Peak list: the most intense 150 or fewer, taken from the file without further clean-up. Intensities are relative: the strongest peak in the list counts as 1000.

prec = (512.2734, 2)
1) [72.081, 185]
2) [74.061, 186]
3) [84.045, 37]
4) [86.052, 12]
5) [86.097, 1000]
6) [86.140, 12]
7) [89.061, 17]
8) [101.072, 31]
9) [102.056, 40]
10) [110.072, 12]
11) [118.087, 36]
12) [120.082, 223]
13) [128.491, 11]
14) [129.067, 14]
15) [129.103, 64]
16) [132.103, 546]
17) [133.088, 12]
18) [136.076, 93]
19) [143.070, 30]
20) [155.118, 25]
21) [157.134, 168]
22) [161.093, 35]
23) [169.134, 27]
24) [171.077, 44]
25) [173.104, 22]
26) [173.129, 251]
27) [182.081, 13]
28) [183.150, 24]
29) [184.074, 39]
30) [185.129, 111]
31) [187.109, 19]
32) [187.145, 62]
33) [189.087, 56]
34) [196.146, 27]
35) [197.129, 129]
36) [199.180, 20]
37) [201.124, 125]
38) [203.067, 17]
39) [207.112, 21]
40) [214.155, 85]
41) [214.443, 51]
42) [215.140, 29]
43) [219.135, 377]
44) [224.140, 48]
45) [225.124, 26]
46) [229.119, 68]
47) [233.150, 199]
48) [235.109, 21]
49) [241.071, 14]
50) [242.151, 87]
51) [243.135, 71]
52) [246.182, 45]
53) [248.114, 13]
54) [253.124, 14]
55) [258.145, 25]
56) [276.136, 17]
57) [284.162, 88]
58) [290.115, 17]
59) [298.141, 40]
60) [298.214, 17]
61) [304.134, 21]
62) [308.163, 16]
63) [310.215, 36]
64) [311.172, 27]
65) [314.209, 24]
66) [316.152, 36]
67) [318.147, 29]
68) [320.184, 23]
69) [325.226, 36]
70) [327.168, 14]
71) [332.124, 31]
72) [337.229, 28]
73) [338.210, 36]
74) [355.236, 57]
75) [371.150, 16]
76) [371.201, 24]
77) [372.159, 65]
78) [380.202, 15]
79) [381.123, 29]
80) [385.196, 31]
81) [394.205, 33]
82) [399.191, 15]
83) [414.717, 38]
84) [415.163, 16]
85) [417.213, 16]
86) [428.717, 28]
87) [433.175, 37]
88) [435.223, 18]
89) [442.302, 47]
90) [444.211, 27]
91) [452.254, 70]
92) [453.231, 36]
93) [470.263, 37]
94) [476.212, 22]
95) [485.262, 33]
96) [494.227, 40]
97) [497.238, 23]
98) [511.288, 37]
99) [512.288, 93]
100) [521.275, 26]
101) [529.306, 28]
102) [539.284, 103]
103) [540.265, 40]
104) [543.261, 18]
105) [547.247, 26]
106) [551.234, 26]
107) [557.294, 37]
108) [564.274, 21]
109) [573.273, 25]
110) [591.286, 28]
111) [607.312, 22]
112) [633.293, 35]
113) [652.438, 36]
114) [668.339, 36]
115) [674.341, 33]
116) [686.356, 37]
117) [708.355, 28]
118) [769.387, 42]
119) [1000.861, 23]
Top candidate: QLIDSFTSI
Chance of being right: 0.99
Other possibilities: n/a
PTMs: none | Calculated mass: 1022.5284 Da | Matched intensity: 50% | Source protein: WASH complex subunit 5 (WASHC5, Q12768) | Protein positions: 559-567 | Organism: Homo sapiens | Measured neutral mass: 1022.532 Da
Peaks accounted for: 74.061 [immonium T] | 84.045 [immonium Q-NH3] | 86.097 [immonium L/I] | 101.072 [a1] | 120.082 [immonium F] | 132.103 [y1] | 161.093 [int(TS-CO)] | 171.077 [int(TS-H2O)] | 189.087 [int(TS)] | 201.124 [y2-H2O] | 203.067 [int(DS)] | 207.112 [int(SF-CO)] | 214.155 [a2] | 219.135 [y2] | 224.140 [b2-H2O] | 225.124 [b2-NH3] | 229.119 [int(ID)] | 235.109 [int(SF)] | 242.151 [b2] | 298.141 [int(IDS-H2O)] | 316.152 [int(IDS)] | 320.184 [y3] | 338.210 [b3-NH3] | 355.236 [b3] | 452.254 [b4-H2O] | 470.263 [b4] | 539.284 [b5-H2O] | 540.265 [b5-NH3] | 557.294 [b5] | 686.356 [b6-H2O]

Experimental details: Biological source: Homo sapiens. Experimental condition: extract: MHC class I immunoprecipitated peptides. The peptides were measured without protease digestion. Analysis was carried out on orbitrap.